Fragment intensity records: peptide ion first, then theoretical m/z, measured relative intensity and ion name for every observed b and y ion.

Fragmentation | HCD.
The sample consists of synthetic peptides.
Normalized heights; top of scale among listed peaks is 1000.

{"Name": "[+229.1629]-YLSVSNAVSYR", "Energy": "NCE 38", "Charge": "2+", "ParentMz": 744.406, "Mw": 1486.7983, "data": [[175.119, 720, "y1"], [338.182, 150, "y2"], [393.234, 1000, "b1"], [425.214, 150, "y3"], [506.318, 500, "b2"], [524.283, 100, "y4"], [593.350, 510, "b3"], [595.320, 160, "y5"], [692.418, 320, "b4"], [709.363, 80, "y6"], [779.450, 320, "b5"], [796.395, 220, "y7"], [893.493, 400, "b6"], [895.463, 200, "y8"], [964.530, 520, "b7"], [982.495, 510, "y9"], [1063.599, 210, "b8"], [1095.579, 530, "y10"], [1150.631, 110, "b9"]]}

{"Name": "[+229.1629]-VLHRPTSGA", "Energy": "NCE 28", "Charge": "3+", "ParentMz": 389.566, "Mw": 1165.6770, "data": [[147.076, 300, "y2"], [234.108, 40, "y3"], [290.194, 40, "b3²⁺"], [329.239, 160, "b1"], [335.156, 10, "y4"], [363.188, 50, "y7²⁺"], [368.245, 280, "b4²⁺"], [416.771, 20, "b5²⁺"], [432.209, 80, "y5"], [442.323, 220, "b2"], [467.295, 210, "b6²⁺"], [510.811, 330, "b7²⁺"], [539.322, 1000, "b8²⁺"], [579.382, 40, "b3"], [588.310, 140, "y6"], [725.369, 40, "y7"]]}

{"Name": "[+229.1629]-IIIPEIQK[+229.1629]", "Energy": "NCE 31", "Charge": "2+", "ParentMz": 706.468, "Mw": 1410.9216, "data": [[343.254, 340, "b1"], [376.276, 100, "y1"], [422.260, 40, "y5²⁺"], [456.338, 450, "b2"], [504.334, 80, "y2"], [569.422, 680, "b3"], [617.418, 100, "y3"], [746.461, 20, "y4"], [795.518, 70, "b5"], [843.514, 1000, "y5"], [908.602, 50, "b6"], [956.598, 220, "y6"], [1036.660, 30, "b7"], [1069.682, 280, "y7"]]}

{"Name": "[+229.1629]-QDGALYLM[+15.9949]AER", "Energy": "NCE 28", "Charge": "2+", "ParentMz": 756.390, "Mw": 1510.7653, "data": [[175.119, 660, "y1"], [304.162, 50, "y2"], [358.229, 350, "b1"], [375.199, 80, "y3"], [473.256, 1000, "b2"], [530.277, 60, "b3"], [601.314, 160, "b4"], [635.318, 50, "y5"], [714.398, 270, "b5"], [798.381, 30, "y6"], [877.462, 190, "b6"], [911.466, 20, "y7"], [990.546, 120, "b7"], [1039.524, 140, "y9"], [1154.551, 40, "y10"], [1337.661, 30, "b10"]]}

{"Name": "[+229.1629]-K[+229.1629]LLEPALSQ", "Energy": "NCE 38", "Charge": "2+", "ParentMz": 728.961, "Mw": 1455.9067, "data": [[147.076, 270, "y1"], [234.108, 350, "y2"], [347.193, 40, "y3"], [471.823, 830, "b4²⁺"], [515.282, 80, "y5"], [520.349, 630, "b5²⁺"], [555.868, 1000, "b6²⁺"], [587.428, 200, "b1"], [612.410, 200, "b7²⁺"], [655.926, 80, "b8²⁺"], [700.512, 140, "b2"], [813.596, 130, "b3"], [942.639, 250, "b4"], [1039.692, 30, "b5"], [1110.729, 90, "b6"], [1223.813, 20, "b7"]]}

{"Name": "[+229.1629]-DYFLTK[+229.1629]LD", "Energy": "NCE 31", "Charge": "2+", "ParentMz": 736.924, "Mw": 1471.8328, "data": [[345.197, 660, "b1"], [508.260, 220, "b2"], [604.387, 140, "y3"], [613.863, 720, "b6²⁺"], [655.329, 260, "b3"], [670.405, 1000, "b7²⁺"], [705.434, 270, "y4"], [768.413, 210, "b4"], [818.518, 170, "y5"], [869.461, 90, "b5"], [965.587, 170, "y6"], [1128.650, 310, "y7"]]}

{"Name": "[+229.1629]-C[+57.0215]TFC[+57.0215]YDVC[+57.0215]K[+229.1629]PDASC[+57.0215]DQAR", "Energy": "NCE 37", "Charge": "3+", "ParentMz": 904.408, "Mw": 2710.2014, "data": [[175.119, 460, "y1"], [246.156, 90, "y2"], [374.215, 980, "y3"], [390.201, 370, "b1"], [489.242, 60, "y4"], [491.249, 230, "b2"], [638.317, 200, "b3"], [688.843, 130, "y10²⁺"], [736.304, 110, "y6"], [768.858, 130, "y11²⁺"], [798.348, 230, "b4"], [807.341, 1000, "y7"], [818.393, 450, "y12²⁺"], [846.901, 290, "b9²⁺"], [895.427, 90, "b10²⁺"], [922.368, 70, "y8"], [952.941, 390, "b11²⁺"], [961.411, 90, "b5"], [988.459, 50, "b12²⁺"], [1019.421, 620, "y9"], [1076.438, 600, "b6"], [1111.991, 50, "b14²⁺"], [1161.511, 90, "y17²⁺"], [1169.504, 110, "b15²⁺"], [1175.506, 110, "b7"], [1233.534, 70, "b16²⁺"], [1269.052, 90, "b17²⁺"], [1335.537, 50, "b8"]]}

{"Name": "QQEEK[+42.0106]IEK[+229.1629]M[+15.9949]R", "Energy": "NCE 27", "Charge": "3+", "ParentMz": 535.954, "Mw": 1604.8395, "data": [[175.119, 220, "y1"], [257.124, 100, "b2"], [322.154, 70, "y2"], [340.210, 200, "y3²⁺"], [404.731, 1000, "y4²⁺"], [461.273, 940, "y5²⁺"], [515.210, 50, "b4"], [546.326, 810, "y6²⁺"], [610.847, 600, "y7²⁺"], [675.368, 940, "y8²⁺"], [716.371, 30, "b9²⁺"], [739.398, 80, "y9²⁺"]]}